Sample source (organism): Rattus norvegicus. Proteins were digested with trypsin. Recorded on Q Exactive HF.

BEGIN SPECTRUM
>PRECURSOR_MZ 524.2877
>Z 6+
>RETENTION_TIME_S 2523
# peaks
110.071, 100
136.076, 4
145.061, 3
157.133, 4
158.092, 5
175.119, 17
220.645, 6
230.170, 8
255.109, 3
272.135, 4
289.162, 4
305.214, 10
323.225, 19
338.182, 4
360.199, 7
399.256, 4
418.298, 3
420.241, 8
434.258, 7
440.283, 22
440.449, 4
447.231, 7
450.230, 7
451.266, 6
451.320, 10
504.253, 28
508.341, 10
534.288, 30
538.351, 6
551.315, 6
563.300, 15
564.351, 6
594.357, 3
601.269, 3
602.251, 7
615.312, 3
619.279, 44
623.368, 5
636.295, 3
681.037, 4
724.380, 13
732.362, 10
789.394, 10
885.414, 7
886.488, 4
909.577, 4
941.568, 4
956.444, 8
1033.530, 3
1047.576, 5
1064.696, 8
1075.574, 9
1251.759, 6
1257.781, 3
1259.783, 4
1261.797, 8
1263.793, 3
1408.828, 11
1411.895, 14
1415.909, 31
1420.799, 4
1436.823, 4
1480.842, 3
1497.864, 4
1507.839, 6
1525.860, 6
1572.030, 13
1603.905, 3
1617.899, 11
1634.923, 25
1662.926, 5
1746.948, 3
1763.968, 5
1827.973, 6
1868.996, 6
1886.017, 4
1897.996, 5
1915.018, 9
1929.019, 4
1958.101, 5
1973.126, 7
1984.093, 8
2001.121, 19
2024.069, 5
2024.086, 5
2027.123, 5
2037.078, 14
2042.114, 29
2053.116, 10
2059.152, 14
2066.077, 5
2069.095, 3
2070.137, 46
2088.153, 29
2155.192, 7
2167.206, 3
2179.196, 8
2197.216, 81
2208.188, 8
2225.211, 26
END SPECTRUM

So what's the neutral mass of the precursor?
Taking the proton mass 1.00728 off the m/z and then multiplying by 6 gives 3139.683 Da.

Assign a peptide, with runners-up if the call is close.
  [TMTpro]-EEPELRPRPPRPLESHLAIN[Deamidated]GSANR	high, 99%

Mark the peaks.
175.119 y1; 289.162 y2; 360.199 y3; 447.231 y4; 504.253 y5; 619.279 y6; 732.362 y7; 434.258 b1; 563.300 b2; 789.394 b4; 2001.121 b14; 2088.153 b15; 2225.211 b16; 158.092 y1-NH3; 272.135 y2-NH3; 601.269 y6-H2O; 602.251 y6-NH3; 450.230 y9-NH3^2; 2066.077 y19-NH3; 1984.093 b14-NH3; 2070.137 b15-H2O; 2208.188 b16-NH3; 1973.126 a14; 2197.216 a16; 338.182 internal SHL; 110.071 immonium H; 305.214 intact tag

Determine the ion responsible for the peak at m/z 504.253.
m/z: 504.253 | Ion: y5 | Description: the last 5 residues (GSANR), charge 1+

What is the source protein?
IQ motif and SEC7 domain-containing protein 1 (Iqsec1, A0A0G2JUG7), residues 432 to 456.

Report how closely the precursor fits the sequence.
By calculation the m/z is 524.2875, which means an error of +0.4 ppm.